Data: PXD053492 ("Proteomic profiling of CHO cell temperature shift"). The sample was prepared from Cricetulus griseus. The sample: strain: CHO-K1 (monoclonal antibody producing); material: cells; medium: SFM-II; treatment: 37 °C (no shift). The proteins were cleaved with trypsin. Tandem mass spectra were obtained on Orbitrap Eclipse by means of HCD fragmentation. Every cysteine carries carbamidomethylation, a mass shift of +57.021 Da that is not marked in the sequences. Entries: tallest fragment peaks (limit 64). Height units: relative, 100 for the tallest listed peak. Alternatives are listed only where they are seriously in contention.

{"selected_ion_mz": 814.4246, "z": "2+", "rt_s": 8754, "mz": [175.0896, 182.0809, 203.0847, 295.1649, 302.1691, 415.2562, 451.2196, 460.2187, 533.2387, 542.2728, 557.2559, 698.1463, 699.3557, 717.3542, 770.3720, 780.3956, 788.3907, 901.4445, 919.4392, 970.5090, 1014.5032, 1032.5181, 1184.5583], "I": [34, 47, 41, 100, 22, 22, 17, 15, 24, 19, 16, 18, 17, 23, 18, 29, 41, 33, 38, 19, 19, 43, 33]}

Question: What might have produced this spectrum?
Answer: AMTTGAIAAMLSTILY (99%)

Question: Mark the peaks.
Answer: 182.0809: y1; 295.1649: y2; 203.0847: b2; 533.2387: b6; 717.3542: b8; 788.3907: b9; 919.4392: b10; 1032.5181: b11; 699.3557: b8-H2O; 1014.5032: b11-H2O; 175.0896: a2; 302.1691: internal LST; 415.2562: internal LSTI

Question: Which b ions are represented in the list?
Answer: b2, b6, b8, b9, b10 and b11.

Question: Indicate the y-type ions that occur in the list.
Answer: y1 and y2.

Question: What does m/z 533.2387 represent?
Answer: The peak at m/z 533.2387 comes from b6, that is, the first 6 residues (AMTTGA), charge 1+.